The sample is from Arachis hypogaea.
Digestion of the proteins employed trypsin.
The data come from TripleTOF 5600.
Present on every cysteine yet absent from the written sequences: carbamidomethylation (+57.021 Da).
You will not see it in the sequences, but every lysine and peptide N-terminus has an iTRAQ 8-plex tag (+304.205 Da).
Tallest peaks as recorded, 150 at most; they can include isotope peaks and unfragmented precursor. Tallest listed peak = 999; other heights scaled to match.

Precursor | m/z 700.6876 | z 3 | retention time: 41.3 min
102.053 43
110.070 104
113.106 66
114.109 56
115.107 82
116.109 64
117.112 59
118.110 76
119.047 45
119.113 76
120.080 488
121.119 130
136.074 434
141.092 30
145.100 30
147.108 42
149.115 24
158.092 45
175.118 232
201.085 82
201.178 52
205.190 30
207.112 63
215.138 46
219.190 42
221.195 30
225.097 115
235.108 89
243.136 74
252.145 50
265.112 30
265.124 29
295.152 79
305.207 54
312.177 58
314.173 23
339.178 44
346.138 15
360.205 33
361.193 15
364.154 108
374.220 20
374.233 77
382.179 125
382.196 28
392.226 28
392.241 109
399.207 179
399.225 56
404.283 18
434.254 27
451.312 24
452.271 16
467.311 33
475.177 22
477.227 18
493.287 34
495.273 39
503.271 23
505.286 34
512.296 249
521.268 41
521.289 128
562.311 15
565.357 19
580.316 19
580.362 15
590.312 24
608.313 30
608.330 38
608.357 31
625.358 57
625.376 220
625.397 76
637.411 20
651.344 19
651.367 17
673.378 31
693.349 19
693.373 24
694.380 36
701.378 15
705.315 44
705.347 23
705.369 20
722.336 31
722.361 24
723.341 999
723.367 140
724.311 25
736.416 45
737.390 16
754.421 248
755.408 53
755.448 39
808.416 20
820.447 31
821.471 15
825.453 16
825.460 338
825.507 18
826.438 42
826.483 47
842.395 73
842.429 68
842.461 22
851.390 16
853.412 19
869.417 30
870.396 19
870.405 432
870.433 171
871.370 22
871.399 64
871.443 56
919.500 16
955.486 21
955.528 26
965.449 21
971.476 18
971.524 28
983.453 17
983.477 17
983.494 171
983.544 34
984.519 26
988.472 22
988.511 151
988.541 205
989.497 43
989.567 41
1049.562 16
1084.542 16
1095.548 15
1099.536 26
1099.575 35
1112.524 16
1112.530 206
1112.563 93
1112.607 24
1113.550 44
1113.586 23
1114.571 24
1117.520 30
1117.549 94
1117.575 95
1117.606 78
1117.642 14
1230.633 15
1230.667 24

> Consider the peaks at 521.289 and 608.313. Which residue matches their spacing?
The peaks are 87.024 apart, matching serine (S) with residue mass 87.032.

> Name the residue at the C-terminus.
The residue is arginine (R).

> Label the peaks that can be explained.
{"175.118": "y1 +R", "312.177": "y2 +H", "399.207": "y3 +S", "512.296": "y4 +I", "625.376": "y5 +L", "754.421": "y6 +E", "825.460": "y7 +A", "988.511": "y8 +Y", "1117.575": "y9 +E", "1230.667": "y10 +L", "392.241": "b1 +S", "521.289": "b2 +E", "608.313": "b3 +S", "723.341": "b4 +D", "870.405": "b5 +F", "983.494": "b6 +L", "1112.530": "b7 +E", "158.092": "y1-NH3", "295.152": "y2-NH3", "382.179": "y3-NH3", "495.273": "y4-NH3", "608.357": "y5-NH3", "736.416": "y6-H2O", "737.390": "y6-NH3", "808.416": "y7-NH3", "971.476": "y8-NH3", "1099.536": "y9-H2O", "503.271": "b2-H2O", "590.312": "b3-H2O", "705.347": "b4-H2O", "493.287": "a2", "580.316": "a3", "1084.542": "a7", "201.085": "internal AE", "207.112": "internal YA-CO", "225.097": "internal SH", "235.108": "internal YA", "102.053": "immonium E", "110.070": "immonium H", "136.074": "immonium Y", "113.106": "tag reporter", "114.109": "tag reporter", "115.107": "tag reporter", "116.109": "tag reporter", "117.112": "tag reporter", "118.110": "tag reporter", "119.113": "tag reporter", "121.119": "tag reporter"}

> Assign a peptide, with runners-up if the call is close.
SESDFLEYAELISHR [99%]

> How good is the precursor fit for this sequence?
-3.3 ppm, based on a calculated m/z of 700.6899.

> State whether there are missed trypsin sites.
Zero.

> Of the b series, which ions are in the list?
b1, b2, b3, b4, b5, b6 and b7.